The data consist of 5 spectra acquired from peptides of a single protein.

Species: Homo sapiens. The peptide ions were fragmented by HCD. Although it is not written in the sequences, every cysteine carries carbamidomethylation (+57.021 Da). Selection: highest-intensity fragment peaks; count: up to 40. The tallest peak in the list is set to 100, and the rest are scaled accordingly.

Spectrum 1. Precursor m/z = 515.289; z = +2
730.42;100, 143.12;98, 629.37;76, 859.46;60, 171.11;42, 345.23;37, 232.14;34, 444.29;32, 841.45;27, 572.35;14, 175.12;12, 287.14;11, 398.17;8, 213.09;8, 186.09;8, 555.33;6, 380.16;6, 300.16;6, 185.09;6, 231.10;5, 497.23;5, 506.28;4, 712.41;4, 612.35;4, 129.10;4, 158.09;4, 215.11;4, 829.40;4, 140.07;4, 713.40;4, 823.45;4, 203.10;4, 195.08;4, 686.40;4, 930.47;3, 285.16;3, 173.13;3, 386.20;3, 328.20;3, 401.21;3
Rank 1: GLETGQVLGR (confidence 0.99)
Annotation: 730.42 y7 | 143.12 a2 | 629.37 y6 | 859.46 y8 | 171.11 b2 | 345.23 y3 | 232.14 y2 | 444.29 y4 | 841.45 y8-H2O | 572.35 y5 | 175.12 y1 | 287.14 internal TGQ | 213.09 internal ET-H2O | 186.09 internal GQ | 555.33 y5-NH3 | 300.16 b3 | 231.10 internal ET | 506.28 precursor-H2O^2 | 712.41 y7-H2O | 612.35 y6-NH3 | 158.09 y1-NH3 | 215.11 y2-NH3 | 713.40 y7-NH3 | 203.10 internal ET-CO | 285.16 internal GQV | 386.20 internal TGQV | 328.20 y3-NH3 | 401.21 b4

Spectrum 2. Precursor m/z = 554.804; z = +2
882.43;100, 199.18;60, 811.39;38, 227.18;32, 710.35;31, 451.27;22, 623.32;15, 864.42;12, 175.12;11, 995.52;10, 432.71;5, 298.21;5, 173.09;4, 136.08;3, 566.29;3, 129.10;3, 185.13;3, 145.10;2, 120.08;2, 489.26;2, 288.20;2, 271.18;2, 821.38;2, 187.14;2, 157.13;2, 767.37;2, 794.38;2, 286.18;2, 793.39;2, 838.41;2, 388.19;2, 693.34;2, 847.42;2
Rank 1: LLATSGDYLR (confidence 0.99)
Annotation: 882.43 y8 | 199.18 a2 | 811.39 y7 | 227.18 b2 | 710.35 y6 | 451.27 y3 | 623.32 y5 | 864.42 y8-H2O | 175.12 y1 | 995.52 y9 | 432.71 y8-H2O^2 | 298.21 b3 | 173.09 internal AT | 136.08 immonium Y | 566.29 y4 | 185.13 internal LA | 145.10 internal AT-CO | 489.26 y9-H2O^2 | 288.20 y2 | 271.18 y2-NH3 | 157.13 internal LA-CO | 794.38 y7-H2O 13C | 286.18 internal LAT | 793.39 y7-H2O

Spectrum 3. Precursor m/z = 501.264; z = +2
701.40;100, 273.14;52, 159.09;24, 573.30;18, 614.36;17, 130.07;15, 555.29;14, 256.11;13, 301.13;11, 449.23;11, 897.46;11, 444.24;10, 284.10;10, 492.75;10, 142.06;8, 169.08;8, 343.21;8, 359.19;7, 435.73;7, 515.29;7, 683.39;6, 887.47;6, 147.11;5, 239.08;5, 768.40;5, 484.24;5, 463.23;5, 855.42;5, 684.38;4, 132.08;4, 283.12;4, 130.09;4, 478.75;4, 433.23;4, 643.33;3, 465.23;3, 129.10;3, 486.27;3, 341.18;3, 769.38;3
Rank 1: NWSVRPDK (confidence 0.99)
Annotation: 701.40 y6 | 273.14 a2 | 159.09 immonium W | 614.36 y5 | 301.13 b2 | 444.24 y7^2 | 284.10 b2-NH3 | 492.75 precursor-NH3^2 | 343.21 internal SVR | 359.19 y3 | 435.73 y7-NH3^2 | 515.29 y4 | 683.39 y6-H2O | 887.47 y7 | 147.11 y1 | 855.42 b7 | 684.38 y6-NH3 | 283.12 b2-H2O | 130.09 y1-NH3 | 643.33 b5 | 129.10 y1-H2O | 341.18 y3-H2O

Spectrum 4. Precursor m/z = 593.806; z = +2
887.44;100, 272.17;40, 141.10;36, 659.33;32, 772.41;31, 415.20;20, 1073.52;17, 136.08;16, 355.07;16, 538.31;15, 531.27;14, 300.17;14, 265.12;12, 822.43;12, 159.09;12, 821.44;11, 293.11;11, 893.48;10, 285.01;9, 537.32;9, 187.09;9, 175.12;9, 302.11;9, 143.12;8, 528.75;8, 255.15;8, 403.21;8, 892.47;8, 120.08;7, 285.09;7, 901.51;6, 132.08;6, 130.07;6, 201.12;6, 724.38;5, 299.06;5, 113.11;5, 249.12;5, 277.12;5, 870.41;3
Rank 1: IWDIQQMPR (confidence 0.99)
Annotation: 887.44 y7 | 272.17 y2 | 659.33 y5 | 772.41 y6 | 415.20 b3 | 1073.52 y8 | 531.27 y4 | 300.17 b2 | 159.09 immonium W | 175.12 y1 | 302.11 internal WD | 528.75 y8-NH3^2 | 255.15 y2-NH3 | 403.21 y3 | 870.41 y7-NH3

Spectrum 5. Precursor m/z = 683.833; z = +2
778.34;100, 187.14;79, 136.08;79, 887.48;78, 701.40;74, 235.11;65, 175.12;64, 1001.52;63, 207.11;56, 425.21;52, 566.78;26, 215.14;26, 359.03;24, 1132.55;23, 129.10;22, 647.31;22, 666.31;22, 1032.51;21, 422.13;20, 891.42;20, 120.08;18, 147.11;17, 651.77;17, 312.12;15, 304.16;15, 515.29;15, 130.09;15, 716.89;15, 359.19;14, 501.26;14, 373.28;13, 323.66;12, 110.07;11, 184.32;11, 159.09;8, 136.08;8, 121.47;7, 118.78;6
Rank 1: YAMNWSVRPDK (confidence 0.99)
Annotation: 136.08 immonium Y | 887.48 y7 | 701.40 y6 | 235.11 b2 | 1001.52 y8 | 207.11 a2 | 566.78 y9^2 | 1132.55 y9 | 129.10 y1-H2O | 147.11 y1 | 515.29 y4 | 130.09 y1-NH3 | 359.19 y3 | 501.26 y8^2 | 159.09 immonium W

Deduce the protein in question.
DDB1- and CUL4-associated factor 7 (DCAF7, P61962).

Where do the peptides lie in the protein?
YAMNWSVRPDK (20-30), NWSVRPDK (23-30), LLATSGDYLR (87-96), GLETGQVLGR (149-158), IWDIQQMPR (293-301).

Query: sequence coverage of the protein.
12% (40 of 342 residues).